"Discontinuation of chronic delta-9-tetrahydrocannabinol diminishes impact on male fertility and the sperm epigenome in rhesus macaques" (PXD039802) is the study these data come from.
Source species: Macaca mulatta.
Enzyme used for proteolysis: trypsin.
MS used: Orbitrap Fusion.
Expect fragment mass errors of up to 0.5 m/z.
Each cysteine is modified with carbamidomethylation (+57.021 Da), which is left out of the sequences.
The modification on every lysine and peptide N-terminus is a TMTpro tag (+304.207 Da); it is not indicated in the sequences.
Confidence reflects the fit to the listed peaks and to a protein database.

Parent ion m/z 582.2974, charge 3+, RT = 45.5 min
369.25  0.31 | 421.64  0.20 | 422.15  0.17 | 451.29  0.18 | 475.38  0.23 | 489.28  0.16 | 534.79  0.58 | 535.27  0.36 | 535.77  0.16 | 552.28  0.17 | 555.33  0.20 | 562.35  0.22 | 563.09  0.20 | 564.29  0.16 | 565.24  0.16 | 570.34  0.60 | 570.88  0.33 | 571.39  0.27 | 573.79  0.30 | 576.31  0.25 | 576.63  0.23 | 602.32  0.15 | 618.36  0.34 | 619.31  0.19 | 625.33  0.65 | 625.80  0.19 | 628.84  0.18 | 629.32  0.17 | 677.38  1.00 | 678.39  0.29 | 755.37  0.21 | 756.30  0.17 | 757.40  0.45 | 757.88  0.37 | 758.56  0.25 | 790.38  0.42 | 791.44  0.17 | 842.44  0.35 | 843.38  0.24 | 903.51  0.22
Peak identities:
ion	m/z
y7(2+)	421.64
y4	489.28
y9(2+)	534.79
b7-H2O(2+)	555.33
b2	562.35
parent-H2O(3+)	576.31
y5	618.36
b8(2+)	628.84
b3	677.38
b3 13C	678.39
y6	755.37
b10(2+)	757.40
b4	790.38
b4 13C	791.44
y7	842.44
b5	903.51
Proposed sequence: EQDLLSHEQEGR
How sure: confident
Modifications: only the fixed ones; Calculated monoisotopic mass: 1743.8712 Da; Mass error: -0.5 ppm; Intensity explained: 46%; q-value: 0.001; Neutral mass: 1743.870 Da; Order taken from the database: E1-Q2, Q9-E10, G11-R12